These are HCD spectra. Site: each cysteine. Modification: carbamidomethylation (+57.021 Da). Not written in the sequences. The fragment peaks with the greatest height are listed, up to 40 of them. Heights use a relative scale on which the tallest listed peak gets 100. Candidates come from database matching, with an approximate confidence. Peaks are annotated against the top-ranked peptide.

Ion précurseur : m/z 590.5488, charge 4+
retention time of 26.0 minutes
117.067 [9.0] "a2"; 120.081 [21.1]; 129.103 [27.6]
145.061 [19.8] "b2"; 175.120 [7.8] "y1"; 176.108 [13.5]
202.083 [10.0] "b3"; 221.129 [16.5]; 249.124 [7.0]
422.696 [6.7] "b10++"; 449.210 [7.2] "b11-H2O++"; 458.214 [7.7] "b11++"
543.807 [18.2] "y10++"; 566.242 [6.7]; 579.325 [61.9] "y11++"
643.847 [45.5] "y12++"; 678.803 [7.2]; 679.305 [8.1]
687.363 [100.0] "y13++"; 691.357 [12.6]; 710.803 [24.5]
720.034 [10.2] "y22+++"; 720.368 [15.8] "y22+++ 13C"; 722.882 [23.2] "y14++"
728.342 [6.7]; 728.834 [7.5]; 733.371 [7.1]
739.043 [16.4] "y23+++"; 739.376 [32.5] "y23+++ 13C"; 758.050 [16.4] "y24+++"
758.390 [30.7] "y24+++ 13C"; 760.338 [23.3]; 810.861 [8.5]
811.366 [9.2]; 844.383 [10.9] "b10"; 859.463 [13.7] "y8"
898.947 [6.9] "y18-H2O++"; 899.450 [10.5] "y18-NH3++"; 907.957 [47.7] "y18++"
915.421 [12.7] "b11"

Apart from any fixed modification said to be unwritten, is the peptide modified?
None.

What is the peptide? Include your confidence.
- SGGSGAKPSDAASEAARPATSTLNR (confident, 99%)

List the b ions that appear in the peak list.
b2, b3, b10 and b11.

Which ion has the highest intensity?
m/z 687.363 is assigned as y13++, that is, the last 13 residues (SEAARPATSTLNR), charge 2+.

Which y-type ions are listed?
y1, y8, y10, y11, y12, y13, y14, y18, y22, y23 and y24.